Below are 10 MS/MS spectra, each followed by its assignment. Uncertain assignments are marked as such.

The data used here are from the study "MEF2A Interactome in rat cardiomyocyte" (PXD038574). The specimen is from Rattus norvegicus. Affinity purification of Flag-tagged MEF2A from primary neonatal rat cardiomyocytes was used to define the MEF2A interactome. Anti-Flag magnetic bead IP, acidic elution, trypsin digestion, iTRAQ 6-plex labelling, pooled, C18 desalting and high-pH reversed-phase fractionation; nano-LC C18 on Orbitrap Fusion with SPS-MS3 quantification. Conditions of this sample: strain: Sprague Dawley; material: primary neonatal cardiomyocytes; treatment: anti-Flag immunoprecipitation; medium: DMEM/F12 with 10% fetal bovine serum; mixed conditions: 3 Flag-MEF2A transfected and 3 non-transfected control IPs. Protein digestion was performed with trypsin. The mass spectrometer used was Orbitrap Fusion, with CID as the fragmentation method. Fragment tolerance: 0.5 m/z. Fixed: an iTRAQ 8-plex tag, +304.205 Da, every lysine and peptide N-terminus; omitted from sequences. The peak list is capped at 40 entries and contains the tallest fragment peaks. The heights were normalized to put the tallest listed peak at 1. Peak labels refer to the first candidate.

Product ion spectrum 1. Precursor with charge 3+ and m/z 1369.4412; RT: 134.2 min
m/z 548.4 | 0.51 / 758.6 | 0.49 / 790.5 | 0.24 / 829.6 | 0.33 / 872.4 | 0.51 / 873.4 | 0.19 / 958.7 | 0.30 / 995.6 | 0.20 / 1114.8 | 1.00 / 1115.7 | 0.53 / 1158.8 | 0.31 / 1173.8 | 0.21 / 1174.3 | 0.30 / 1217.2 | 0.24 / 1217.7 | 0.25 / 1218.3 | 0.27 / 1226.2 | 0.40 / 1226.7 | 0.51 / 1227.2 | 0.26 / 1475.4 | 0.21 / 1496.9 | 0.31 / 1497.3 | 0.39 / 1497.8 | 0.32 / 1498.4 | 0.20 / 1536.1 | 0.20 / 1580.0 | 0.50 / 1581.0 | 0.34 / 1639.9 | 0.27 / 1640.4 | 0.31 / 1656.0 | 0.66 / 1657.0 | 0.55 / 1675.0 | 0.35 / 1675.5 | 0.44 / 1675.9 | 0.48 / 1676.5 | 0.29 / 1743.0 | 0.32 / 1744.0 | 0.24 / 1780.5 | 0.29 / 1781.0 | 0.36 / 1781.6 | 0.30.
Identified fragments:
y2: 548.4
y4: 758.6
b9²⁺: 790.5
y5: 829.6
y6: 958.7
b13²⁺: 995.6
b4: 1114.8
b4 isotope: 1115.7
y8: 1158.8
b17-H2O²⁺: 1173.8
b18-H2O²⁺: 1217.2
b18²⁺: 1226.2
y27²⁺: 1497.3
b9: 1580.0
b9 isotope: 1581.0
b26²⁺: 1639.9
y13: 1656.0
y13 isotope: 1657.0
b27²⁺: 1675.0
y14: 1743.0
y14 isotope: 1744.0
Suggested sequence: KYTLPPGVDPTLVSSSLSPEGTLTVEAPLPK
Confidence: highly likely

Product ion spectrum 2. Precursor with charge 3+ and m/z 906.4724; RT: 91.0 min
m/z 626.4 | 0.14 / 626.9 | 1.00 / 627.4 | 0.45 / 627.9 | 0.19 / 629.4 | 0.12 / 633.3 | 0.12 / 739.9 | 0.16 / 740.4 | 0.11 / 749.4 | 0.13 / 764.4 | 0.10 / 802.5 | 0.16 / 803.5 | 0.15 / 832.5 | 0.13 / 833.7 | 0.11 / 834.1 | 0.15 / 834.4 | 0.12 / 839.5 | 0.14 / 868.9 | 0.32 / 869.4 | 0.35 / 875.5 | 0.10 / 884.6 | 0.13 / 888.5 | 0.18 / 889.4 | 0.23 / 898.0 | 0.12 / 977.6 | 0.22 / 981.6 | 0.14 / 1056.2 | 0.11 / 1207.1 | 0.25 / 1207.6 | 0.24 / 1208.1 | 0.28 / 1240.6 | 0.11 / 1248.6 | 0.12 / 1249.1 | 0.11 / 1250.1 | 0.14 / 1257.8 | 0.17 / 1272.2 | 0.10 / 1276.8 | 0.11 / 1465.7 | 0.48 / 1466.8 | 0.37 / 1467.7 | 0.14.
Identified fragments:
b5²⁺: 626.9
y5: 633.3
b7²⁺: 739.9
y6: 764.4
b9²⁺: 839.5
y14²⁺: 868.9
y7-H2O: 875.5
b11²⁺: 977.6
b3: 981.6
b16²⁺: 1272.2
y12: 1465.7
y12 isotope: 1466.8
Suggested sequence: EKDRDPEAQFEMPYVVR
Confidence: highly likely

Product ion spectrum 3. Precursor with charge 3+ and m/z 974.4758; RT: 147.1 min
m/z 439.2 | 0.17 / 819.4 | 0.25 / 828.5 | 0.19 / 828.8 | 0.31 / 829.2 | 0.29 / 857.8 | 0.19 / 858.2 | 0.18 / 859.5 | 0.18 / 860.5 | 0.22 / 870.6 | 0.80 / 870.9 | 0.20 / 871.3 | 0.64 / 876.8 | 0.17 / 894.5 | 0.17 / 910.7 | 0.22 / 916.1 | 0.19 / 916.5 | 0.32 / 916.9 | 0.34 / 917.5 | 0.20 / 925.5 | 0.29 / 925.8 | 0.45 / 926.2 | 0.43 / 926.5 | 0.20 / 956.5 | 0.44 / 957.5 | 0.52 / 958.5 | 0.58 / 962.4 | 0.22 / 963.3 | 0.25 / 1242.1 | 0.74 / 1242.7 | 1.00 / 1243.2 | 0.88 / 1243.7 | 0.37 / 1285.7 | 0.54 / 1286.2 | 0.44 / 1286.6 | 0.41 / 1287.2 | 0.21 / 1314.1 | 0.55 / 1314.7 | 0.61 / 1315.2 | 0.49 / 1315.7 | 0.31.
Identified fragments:
y4: 439.2
y15-H2O²⁺: 859.5
b20²⁺: 1242.1
b21²⁺: 1285.7
b22²⁺: 1314.1
Suggested sequence: GVEIEGPLSAQTNWDIAHM[Oxidation]ISGFE
Confidence: about even

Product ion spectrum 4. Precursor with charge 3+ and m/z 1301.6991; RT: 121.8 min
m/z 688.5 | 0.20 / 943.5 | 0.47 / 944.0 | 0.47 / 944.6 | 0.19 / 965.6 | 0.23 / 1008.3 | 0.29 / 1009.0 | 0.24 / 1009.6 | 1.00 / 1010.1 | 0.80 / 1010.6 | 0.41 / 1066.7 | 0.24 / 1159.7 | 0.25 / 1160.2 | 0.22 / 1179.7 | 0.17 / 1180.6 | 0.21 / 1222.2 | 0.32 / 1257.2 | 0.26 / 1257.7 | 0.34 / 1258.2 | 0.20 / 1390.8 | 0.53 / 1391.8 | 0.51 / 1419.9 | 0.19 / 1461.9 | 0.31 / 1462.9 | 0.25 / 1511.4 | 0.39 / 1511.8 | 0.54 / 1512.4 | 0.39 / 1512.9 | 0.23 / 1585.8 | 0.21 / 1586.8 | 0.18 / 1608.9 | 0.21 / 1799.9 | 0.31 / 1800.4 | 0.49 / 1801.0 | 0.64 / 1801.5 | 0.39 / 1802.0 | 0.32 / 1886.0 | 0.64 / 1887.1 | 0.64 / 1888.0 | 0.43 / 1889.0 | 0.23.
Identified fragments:
b4: 688.5
y18²⁺: 943.5
y9: 965.6
b14²⁺: 1009.6
y10: 1066.7
y19²⁺: 1159.7
b10: 1180.6
b19²⁺: 1257.7
y13: 1390.8
y13 isotope: 1391.8
y14: 1461.9
y14 isotope: 1462.9
b13: 1585.8
b13 isotope: 1586.8
y18: 1886.0
y18 isotope: 1887.1
Suggested sequence: GVNIGGAGSYIYEKPPTEAPQVTGPIEVPVVR
Confidence: highly likely

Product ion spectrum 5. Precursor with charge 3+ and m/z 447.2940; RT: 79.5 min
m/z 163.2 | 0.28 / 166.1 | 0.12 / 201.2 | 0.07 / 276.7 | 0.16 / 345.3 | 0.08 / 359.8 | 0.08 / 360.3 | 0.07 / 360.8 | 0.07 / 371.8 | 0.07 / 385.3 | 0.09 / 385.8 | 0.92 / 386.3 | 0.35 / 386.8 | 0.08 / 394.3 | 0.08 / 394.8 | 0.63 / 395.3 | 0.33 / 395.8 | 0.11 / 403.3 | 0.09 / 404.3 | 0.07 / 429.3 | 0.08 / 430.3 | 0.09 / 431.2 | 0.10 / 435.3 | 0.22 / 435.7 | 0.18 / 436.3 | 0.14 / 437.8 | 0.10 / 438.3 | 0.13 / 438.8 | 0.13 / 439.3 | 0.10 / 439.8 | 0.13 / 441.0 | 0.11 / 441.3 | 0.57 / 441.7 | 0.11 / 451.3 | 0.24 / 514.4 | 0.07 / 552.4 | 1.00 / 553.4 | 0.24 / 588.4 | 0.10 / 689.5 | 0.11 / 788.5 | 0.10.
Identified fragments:
y2²⁺: 276.7
b4²⁺: 345.3
b5-H2O²⁺: 385.8
b5²⁺: 394.8
precursor-H2O³⁺: 441.3
y1: 451.3
y2: 552.4
y2 isotope: 553.4
b3: 588.4
b4: 689.5
b5: 788.5
Suggested sequence: VLATVTK
Confidence: almost certain

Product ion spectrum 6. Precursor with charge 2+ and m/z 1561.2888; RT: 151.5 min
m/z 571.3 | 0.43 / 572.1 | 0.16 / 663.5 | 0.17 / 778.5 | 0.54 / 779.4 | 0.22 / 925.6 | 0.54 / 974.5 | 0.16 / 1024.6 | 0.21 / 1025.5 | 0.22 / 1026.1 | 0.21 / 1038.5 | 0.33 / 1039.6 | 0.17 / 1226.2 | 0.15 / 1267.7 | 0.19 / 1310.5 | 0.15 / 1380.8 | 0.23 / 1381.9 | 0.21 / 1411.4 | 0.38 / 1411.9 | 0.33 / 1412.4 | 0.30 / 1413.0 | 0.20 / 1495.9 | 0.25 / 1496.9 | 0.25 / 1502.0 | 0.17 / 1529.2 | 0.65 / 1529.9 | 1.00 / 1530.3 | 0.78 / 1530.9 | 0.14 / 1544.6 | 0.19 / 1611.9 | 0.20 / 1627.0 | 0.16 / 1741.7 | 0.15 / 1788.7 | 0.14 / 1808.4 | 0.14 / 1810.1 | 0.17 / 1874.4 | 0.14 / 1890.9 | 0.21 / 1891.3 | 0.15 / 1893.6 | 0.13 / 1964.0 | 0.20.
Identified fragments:
y3-H2O: 663.5
y4: 778.5
y4 isotope: 779.4
y5: 925.6
y6: 1024.6
b6: 1038.5
b6 isotope: 1039.6
y8: 1267.7
y9: 1380.8
y9 isotope: 1381.9
y10: 1495.9
y10 isotope: 1496.9
b11: 1627.0
b12: 1741.7
Suggested sequence: NM[Oxidation]IPFDQMTIDDLNEVFPETK
Confidence: about even
Next best: NMIPFDQM[Oxidation]TIDDLNEVFPETK [less likely]
Localization is not certain.

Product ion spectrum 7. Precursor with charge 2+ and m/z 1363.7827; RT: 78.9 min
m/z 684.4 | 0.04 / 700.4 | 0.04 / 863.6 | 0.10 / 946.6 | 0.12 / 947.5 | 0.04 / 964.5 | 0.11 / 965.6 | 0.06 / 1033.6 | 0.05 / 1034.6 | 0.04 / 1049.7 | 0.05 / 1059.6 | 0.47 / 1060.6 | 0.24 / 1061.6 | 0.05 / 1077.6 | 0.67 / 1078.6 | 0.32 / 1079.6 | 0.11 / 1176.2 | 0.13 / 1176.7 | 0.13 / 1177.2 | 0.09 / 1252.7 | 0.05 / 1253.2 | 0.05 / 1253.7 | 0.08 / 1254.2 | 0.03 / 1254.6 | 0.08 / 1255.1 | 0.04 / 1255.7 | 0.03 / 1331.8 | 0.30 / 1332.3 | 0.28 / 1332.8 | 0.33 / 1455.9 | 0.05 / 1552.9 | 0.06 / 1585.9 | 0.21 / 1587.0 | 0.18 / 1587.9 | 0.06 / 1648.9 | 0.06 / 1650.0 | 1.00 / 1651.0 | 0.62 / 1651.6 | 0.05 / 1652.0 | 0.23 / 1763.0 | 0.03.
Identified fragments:
b4: 700.4
b5: 863.6
b6-H2O: 946.6
b6: 964.5
b6 isotope: 965.6
a7: 1049.7
b7-H2O: 1059.6
b7: 1077.6
b7 isotope: 1078.6
y15²⁺: 1176.7
b9-H2O: 1253.7
b9-NH3: 1254.6
y7: 1455.9
y8: 1552.9
y9: 1650.0
y9 isotope: 1651.0
y10: 1763.0
Suggested sequence: APQVYTIPPPKEQM[Oxidation]AK
Confidence: almost certain

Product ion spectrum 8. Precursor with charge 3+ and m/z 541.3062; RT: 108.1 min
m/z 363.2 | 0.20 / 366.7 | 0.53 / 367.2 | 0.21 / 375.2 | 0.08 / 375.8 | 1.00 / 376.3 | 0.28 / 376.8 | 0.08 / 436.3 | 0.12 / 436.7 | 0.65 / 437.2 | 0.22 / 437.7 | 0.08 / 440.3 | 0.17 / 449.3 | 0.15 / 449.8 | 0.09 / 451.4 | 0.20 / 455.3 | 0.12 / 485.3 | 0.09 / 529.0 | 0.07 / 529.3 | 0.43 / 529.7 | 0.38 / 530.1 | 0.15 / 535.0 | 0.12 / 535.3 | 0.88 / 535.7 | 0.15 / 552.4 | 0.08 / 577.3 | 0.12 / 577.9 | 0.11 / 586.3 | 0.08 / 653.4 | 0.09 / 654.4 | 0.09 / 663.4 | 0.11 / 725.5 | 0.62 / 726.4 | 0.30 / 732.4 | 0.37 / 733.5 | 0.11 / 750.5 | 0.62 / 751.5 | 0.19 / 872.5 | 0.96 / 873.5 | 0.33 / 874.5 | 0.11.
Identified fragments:
b4²⁺: 363.2
y4²⁺: 375.8
b1: 436.3
b5²⁺: 436.7
y5²⁺: 449.3
y1: 451.4
b6²⁺ or y6²⁺: 485.3
y2: 552.4
b8-H2O²⁺: 577.3
b8²⁺: 586.3
y3: 653.4
b4: 725.5
b4 isotope: 726.4
y4: 750.5
y4 isotope: 751.5
b5: 872.5
b5 isotope: 873.5
Suggested sequence: MFAAFPTTK
Confidence: almost certain

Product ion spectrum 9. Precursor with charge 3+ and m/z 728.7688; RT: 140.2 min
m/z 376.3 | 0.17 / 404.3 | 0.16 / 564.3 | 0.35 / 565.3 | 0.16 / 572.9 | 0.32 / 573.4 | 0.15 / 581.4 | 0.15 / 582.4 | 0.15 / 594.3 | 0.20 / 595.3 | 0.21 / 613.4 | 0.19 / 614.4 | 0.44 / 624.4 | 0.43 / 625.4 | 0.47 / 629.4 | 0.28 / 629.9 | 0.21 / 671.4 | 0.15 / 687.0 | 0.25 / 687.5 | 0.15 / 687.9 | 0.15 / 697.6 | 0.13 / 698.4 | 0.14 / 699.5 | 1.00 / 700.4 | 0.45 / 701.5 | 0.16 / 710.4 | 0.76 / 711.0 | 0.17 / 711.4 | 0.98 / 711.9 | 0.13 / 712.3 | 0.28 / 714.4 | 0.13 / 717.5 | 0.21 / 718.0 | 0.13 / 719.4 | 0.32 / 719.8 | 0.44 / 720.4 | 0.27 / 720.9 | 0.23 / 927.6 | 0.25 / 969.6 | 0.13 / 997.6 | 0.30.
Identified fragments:
a1: 376.3
b1: 404.3
b9²⁺: 572.9
y10²⁺: 594.3
b10²⁺: 629.4
b11²⁺: 687.0
y6: 699.5
y6 isotope: 700.4
y8: 927.6
b8: 997.6
Suggested sequence: VAPTPAGVFIDIPISNIR
Confidence: about even

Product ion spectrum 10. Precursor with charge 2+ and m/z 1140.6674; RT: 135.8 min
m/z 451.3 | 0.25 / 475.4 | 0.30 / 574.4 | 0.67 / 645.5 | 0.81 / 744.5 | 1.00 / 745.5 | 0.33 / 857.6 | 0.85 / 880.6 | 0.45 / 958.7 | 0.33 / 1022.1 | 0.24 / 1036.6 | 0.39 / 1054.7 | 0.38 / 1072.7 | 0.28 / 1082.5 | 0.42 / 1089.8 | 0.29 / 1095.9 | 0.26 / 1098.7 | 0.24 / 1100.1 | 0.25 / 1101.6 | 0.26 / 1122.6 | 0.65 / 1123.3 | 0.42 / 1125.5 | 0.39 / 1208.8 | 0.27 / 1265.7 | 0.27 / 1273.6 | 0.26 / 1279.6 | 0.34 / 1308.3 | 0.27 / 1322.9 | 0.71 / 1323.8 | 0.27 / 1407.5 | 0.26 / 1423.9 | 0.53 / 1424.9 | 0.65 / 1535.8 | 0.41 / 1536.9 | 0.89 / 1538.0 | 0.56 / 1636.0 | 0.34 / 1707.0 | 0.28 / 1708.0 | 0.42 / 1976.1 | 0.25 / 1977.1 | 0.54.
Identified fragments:
y1: 451.3
b2: 475.4
b3: 574.4
b4: 645.5
b5: 744.5
b5 isotope: 745.5
b6: 857.6
y6: 880.6
b7: 958.7
b9-H2O: 1054.7
b9: 1072.7
y10: 1208.8
y11: 1265.7
y12: 1322.9
y12 isotope: 1323.8
y13: 1423.9
y14: 1536.9
y14 isotope: 1538.0
y15: 1636.0
y16: 1707.0
Suggested sequence: GLVAVITGGASGLGLSTAK
Confidence: almost certain